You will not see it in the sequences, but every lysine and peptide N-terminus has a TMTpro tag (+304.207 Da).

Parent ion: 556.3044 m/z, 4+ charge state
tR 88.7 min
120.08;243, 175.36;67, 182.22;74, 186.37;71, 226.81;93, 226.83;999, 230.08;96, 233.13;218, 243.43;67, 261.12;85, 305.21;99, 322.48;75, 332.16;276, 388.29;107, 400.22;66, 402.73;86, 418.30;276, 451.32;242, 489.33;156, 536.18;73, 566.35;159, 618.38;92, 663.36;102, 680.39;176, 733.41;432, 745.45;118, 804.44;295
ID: IAEDAPYAFLFNDK
Confidence: near certain, 99%
Modified residues: only the fixed ones
Molecular formula: C92[13C]14H158N18[15N]4O29
Monoisotopic mass: 2221.1916 Da
Precursor mass error: -1.4 ppm
Cleavages seen: 8 of 13
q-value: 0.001
Taxon: Bdellovibrio bacteriovorus
Order taken from the database: P6-F11
Annotated peaks:
- b4, 733.41
- b5, 804.44
- b1, 418.30
- internal-APY, 332.16
- imm F, 120.08
- y1, 451.32
- internal-PY-28, 233.13
- y3, 680.39
- y2, 566.35
- b2, 489.33
- y3-17, 663.36
- intact tag, 305.21
- internal-ND, 230.08
- b3, 618.38
- internal-PY, 261.12

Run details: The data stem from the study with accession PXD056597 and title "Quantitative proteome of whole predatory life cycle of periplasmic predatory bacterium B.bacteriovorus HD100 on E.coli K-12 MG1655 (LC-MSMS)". Source organism: Bdellovibrio bacteriovorus HD100. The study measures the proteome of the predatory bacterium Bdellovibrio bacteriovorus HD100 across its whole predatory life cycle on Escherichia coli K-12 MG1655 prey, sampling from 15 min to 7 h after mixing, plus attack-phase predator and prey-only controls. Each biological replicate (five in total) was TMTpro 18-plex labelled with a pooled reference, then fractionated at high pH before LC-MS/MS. Sample conditions: strain: HD100 and K-12 MG1655; material: cell pellet; genotype: wild type; medium: Ca/HEPES buffer. Protease for the digest: trypsin. Measured on Orbitrap Fusion Lumos.